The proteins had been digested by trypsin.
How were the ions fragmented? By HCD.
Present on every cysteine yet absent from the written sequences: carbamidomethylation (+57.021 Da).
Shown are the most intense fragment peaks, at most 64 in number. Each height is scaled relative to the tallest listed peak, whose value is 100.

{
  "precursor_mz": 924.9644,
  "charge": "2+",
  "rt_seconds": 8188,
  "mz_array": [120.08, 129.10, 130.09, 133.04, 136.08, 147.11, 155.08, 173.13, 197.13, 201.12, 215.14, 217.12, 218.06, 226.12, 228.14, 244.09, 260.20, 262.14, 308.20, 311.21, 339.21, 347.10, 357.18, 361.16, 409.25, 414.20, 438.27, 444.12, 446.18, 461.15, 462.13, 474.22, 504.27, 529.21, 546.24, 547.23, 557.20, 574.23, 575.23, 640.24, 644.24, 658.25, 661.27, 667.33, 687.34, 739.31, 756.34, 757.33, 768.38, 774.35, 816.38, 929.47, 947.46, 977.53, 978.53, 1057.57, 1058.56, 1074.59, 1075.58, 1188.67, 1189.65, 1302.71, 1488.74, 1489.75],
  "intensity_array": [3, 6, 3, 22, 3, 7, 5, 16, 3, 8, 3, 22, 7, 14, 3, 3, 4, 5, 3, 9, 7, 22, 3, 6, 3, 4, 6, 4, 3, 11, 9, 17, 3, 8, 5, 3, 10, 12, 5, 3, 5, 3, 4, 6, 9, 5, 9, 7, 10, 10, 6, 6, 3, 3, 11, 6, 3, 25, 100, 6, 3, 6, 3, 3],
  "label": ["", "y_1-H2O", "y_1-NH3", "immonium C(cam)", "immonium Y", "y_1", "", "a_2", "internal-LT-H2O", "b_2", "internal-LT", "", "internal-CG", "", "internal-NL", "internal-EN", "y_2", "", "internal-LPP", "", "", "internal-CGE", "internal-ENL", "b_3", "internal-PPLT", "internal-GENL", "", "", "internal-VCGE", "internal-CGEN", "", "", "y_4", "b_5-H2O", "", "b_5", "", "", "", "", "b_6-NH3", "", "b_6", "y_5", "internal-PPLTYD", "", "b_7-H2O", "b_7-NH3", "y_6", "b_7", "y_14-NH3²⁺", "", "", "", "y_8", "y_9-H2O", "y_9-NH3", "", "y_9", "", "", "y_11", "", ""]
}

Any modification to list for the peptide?
Yes. Present: deamidation on Q14.

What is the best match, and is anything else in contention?
TVCGENLPPLTYDQ[Deamidated]LK
Estimated probability: 99%
Not ruled out: -

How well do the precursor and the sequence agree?
Calc. m/z 924.9560, error +9.0 ppm.